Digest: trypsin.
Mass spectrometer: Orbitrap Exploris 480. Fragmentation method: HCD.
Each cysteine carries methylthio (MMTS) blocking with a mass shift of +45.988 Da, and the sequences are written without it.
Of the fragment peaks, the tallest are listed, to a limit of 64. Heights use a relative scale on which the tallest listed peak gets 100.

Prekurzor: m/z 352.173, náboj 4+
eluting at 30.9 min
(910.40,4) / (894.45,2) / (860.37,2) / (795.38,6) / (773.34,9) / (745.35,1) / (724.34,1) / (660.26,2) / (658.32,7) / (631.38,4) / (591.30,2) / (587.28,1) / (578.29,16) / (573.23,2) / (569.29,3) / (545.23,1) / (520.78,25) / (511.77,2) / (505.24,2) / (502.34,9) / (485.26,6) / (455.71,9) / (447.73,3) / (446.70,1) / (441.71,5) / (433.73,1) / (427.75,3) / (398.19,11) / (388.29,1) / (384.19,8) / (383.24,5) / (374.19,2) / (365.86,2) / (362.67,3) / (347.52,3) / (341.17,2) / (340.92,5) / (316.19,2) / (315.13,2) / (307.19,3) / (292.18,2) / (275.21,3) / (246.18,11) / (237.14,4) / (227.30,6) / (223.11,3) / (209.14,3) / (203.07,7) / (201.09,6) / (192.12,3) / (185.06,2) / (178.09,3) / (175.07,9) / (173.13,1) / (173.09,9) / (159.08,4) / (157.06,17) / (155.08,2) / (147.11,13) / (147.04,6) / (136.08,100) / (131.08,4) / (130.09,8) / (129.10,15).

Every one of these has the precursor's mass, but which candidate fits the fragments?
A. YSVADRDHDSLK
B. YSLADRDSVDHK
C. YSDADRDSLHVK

C, sequence YSDADRDSLHVK.

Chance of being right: 0.99
Peak annotations:
| m/z | ion |
|---|---|
| 129.10 | y_1-H2O |
| 130.09 | y_1-NH3 |
| 136.08 | immonium Y |
| 147.11 | y_1 |
| 175.07 | internal-SD-CO |
| 185.06 | internal-SD-H2O |
| 192.12 | y_3(2+) |
| 203.07 | internal-SD |
| 209.14 | internal-HV-CO |
| 223.11 | a_2 |
| 237.14 | internal-HV |
| 246.18 | y_2 |
| 292.18 | y_5(2+) |
| 347.52 | y_9(3+) |
| 383.24 | y_3 |
| 427.75 | y_7(2+) |
| 485.26 | y_8(2+) |
| 511.77 | y_9-H2O(2+) |
| 520.78 | y_9(2+) |
| 569.29 | y_10-H2O(2+) |
| 578.29 | y_10(2+) |